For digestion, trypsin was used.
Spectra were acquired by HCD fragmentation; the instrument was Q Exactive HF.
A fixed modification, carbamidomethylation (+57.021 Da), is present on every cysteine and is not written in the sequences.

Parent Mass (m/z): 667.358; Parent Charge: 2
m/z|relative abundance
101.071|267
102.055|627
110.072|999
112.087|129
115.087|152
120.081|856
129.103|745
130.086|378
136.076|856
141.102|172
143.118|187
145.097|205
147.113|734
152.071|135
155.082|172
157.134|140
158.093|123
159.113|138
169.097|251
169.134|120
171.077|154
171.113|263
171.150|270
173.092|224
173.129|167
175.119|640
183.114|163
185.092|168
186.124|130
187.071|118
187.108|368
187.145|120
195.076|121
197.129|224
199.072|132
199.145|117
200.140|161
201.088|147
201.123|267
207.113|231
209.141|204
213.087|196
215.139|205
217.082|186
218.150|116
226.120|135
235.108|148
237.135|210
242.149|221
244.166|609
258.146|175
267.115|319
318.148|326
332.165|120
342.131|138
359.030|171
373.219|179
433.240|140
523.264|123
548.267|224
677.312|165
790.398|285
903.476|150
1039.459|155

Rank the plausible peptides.
VAM[+15.9949]LLLEN[+0.9840]GASAK
Reliability: 0.99

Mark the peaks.
imm. E 102.055, y1-H2O 129.103, y1-NH3 130.086, a2 143.118, y1 147.113, b2 171.113, y2-H2O 200.140, y2-NH3 201.123, y2 218.150, b3 318.148, y5 433.240, y6 548.267, y7 677.312, y8 790.398, y9 903.476